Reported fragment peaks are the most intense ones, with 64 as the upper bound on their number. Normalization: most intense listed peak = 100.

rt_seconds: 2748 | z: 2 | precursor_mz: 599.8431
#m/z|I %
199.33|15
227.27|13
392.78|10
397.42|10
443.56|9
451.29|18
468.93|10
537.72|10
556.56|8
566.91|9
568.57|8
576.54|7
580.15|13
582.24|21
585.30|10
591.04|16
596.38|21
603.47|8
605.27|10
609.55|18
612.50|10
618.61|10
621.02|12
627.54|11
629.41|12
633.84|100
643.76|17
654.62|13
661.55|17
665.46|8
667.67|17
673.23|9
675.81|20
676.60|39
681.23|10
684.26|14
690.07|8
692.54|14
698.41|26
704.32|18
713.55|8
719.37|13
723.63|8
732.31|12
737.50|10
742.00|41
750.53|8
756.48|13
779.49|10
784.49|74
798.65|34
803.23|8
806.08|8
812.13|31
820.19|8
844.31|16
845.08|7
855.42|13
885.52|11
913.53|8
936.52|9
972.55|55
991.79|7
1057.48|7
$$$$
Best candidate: LLSTPSPGASLR
Confidence: fairly high, 90%
Not ruled out: nothing close
Modifications: none
Molecular formula: C52H91N15O17
Monoisotopic mass: 1197.6717 Da
Intensity explained: 19%
Backbone bonds with an ion: 3 of 11
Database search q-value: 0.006
Protein match: Peripherin isoform X1 (PRPH, A0ABM5FNU1)
Organism: Pogona vitticeps
Precursor neutral mass: 1197.672 Da
Residues the ladder does not order: P5-R12
Fragment annotation: 784.49 -> y8, 392.78 -> y8++, 885.52 -> y9 +T, 972.55 -> y10 +S, 227.27 -> b2 +LL, 199.33 -> a2, 591.04 -> precursor-H2O++

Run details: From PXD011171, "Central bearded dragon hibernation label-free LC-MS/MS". The biological material was derived from Pogona vitticeps. The proteins were cleaved with trypsin. The experiment used Orbitrap Fusion Lumos as its mass spectrometer. Fragment masses are of low resolution, good to about 0.5 m/z.